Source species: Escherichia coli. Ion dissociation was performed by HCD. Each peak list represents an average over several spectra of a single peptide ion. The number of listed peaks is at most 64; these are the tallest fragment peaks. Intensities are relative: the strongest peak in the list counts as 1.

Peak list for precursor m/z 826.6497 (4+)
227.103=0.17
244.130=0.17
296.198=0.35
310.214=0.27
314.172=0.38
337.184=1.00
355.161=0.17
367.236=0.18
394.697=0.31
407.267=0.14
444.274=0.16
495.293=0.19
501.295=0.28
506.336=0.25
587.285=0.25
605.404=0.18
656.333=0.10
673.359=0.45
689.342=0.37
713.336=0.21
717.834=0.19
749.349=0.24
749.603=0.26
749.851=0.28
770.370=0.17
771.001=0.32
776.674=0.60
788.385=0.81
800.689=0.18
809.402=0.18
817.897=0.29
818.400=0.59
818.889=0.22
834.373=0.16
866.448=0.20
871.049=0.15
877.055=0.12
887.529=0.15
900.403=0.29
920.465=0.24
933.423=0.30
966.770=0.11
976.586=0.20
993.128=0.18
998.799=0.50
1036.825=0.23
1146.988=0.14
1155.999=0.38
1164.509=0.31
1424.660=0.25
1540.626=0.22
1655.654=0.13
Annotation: y6+ 673.359, y6++ 337.184, y7+ +N(deam) 788.385, y7++ 394.697, y10++ +NRD 587.285, y20++ 1164.509, y20+++ 776.674, y24+++ 900.403, y25+++ +V 933.423, y27+++ +PV 998.799, y27++++ 749.349, b3+ +VPL 310.214, b4+ +P 407.267, b5+ +V 506.336, b6+ +V 605.404, b10+ 976.586, y6-NH3+ 656.333, y20-NH3++ 1155.999, PE internal 227.103, PVV internal 296.198, PEQ internal 355.161, PVVA internal 367.236, PVVAQ internal 495.293, y27++++ iso1 749.603, y27++++ iso2 749.851
Top candidate: VPLPVVAQTAPEQQEENNADNRDN(deam)GGMPRR - probable
Modifications: deamidation on N24 | Formula: C135H219N45O50S | Bonds covered: 8 of 29